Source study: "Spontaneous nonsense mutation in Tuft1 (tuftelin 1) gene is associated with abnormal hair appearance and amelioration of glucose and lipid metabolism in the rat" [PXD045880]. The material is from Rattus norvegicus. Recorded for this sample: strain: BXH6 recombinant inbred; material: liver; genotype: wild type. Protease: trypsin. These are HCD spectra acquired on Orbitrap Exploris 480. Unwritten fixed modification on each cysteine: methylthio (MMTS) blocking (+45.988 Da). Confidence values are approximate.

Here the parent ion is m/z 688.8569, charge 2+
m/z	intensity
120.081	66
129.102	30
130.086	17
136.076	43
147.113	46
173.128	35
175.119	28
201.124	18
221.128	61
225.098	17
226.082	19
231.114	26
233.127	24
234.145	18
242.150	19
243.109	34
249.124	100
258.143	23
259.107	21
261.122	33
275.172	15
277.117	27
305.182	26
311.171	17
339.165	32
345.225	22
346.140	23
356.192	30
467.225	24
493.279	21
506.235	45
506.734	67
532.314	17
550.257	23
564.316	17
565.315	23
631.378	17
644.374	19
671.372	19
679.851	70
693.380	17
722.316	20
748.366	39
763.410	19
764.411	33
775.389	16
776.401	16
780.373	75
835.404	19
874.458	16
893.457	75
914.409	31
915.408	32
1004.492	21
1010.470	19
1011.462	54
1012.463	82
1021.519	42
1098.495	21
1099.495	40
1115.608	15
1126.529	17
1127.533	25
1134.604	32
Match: QNLQICVQVASK - secure
Modifications: only the fixed ones; Formula: C57H101N17O18S2; Bonds covered: 9 of 11; Organism: Rattus norvegicus; Measured neutral mass: 1375.699 Da; Order not fixed by the main ion series: Q1-N2, Q8-V9
Marked peaks:
120.081	66	n/a
129.102	30	y1-H2O+
130.086	17	y1-NH3+
136.076	43	n/a
147.113	46	y1+
173.128	35	n/a
175.119	28	n/a
201.124	18	n/a
221.128	61	n/a
225.098	17	b2-H2O+
226.082	19	b2-NH3+
231.114	26	n/a
233.127	24	n/a
234.145	18	y2+
242.150	19	n/a
243.109	34	b2+
249.124	100	n/a
258.143	23	internal-VAS
259.107	21	n/a
261.122	33	n/a
275.172	15	n/a
277.117	27	n/a
305.182	26	y3+
311.171	17	n/a
339.165	32	b3-NH3+
345.225	22	n/a
346.140	23	n/a
356.192	30	b3+
467.225	24	b4-NH3+
493.279	21	n/a
506.235	45	n/a
506.734	67	n/a
532.314	17	y5+
550.257	23	n/a
564.316	17	n/a
565.315	23	n/a
631.378	17	y6+
644.374	19	n/a
671.372	19	n/a
679.851	70	prec-H2O++
693.380	17	n/a
722.316	20	n/a
748.366	39	n/a
763.410	19	n/a
764.411	33	n/a
775.389	16	n/a
776.401	16	n/a
780.373	75	y7+
835.404	19	n/a
874.458	16	n/a
893.457	75	y8+
914.409	31	n/a
915.408	32	n/a
1004.492	21	y9-NH3+
1010.470	19	n/a
1011.462	54	n/a
1012.463	82	n/a
1021.519	42	y9+
1098.495	21	n/a
1099.495	40	n/a
1115.608	15	n/a
1126.529	17	n/a
1127.533	25	n/a
1134.604	32	y10+